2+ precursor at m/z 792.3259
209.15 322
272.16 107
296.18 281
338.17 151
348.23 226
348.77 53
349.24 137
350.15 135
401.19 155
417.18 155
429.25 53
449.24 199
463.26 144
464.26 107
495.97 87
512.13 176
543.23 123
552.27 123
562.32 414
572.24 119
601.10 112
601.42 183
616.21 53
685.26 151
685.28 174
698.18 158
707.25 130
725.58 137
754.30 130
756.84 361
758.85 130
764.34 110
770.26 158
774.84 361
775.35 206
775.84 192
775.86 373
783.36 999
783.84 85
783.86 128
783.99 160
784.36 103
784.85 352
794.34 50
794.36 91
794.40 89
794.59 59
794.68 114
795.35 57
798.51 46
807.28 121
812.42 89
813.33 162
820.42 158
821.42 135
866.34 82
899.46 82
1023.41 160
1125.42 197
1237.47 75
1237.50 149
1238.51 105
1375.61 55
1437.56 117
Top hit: AHSC(cam)NN(deam)SSYVDSNK
P(correct): 65%
Also possible: AHSC(cam)N(deam)NSSYVDSNK [35%]
Protein: Non-classical export protein 2 (NCE102, Q12207); Position in protein: 95-108; Species: Saccharomyces cerevisiae; Observed mass: 1582.637 Da
Interpreted peaks (best match):
* 209.15 = b2
* 296.18 = b3
* 348.23 = y3
* 463.26 = y4
* 552.27 = b5-H2O
* 562.32 = y5
* 685.28 = b6
* 754.30 = b7-H2O
* 756.84 = y13^2+
* 783.36 = prec-H2O^2+
* 794.36 = y7-H2O
* 812.42 = y7
* 899.46 = y8
* 1375.61 = y12
* 1437.56 = b13

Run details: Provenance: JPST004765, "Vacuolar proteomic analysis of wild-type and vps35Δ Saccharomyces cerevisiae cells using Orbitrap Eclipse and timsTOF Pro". The sample was taken from Saccharomyces cerevisiae. Sample details: strain: BY4741; material: isolated vacuoles; genotype: wild type; time: stationary phase. The peptides come from proteins digested with trypsin. Expect fragment mass errors of up to 0.5 m/z.